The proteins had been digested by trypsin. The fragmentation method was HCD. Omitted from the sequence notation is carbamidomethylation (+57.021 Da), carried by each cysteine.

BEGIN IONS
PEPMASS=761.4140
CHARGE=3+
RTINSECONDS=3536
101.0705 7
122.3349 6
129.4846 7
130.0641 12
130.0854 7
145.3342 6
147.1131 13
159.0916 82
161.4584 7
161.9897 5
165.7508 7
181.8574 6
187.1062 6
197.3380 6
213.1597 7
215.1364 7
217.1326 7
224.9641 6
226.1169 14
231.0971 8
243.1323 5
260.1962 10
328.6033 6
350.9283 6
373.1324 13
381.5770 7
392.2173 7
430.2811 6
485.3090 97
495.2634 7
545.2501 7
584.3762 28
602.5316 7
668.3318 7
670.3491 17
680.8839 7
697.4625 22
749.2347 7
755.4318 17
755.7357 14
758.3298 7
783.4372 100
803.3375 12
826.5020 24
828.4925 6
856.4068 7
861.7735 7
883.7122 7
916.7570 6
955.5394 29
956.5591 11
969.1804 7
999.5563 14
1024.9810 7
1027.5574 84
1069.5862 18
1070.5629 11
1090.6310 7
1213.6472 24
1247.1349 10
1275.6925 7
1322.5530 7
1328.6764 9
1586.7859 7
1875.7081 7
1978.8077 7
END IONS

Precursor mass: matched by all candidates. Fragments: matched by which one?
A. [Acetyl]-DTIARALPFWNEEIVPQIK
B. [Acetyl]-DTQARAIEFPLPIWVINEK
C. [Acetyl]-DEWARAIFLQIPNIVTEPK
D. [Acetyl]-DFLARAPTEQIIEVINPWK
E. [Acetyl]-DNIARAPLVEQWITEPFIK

The answer is A, [Acetyl]-DTIARALPFWNEEIVPQIK. The b and y ion matches total 13 for A, 1 for B, 2 for C, 1 for D and 2 for E.

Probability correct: 99%
Ions assigned: 101.0705 imm. Q, 130.0854 y1-NH3, 147.1131 y1, 159.0916 imm. W, 213.1597 int(IV), 226.1169 int(PQ), 231.0971 a2, 243.1323 int(EI), 260.1962 y2, 373.1324 int(NEE), 392.2173 b7²⁺, 485.3090 y4, 545.2501 int(PFWN), 584.3762 y5, 670.3491 b6, 697.4625 y6, 755.7357 precursor-NH3³⁺, 783.4372 b7, 803.3375 int(PFWNEE), 826.5020 y7, 955.5394 y8, 999.5563 a9, 1027.5574 b9, 1069.5862 y9, 1213.6472 b10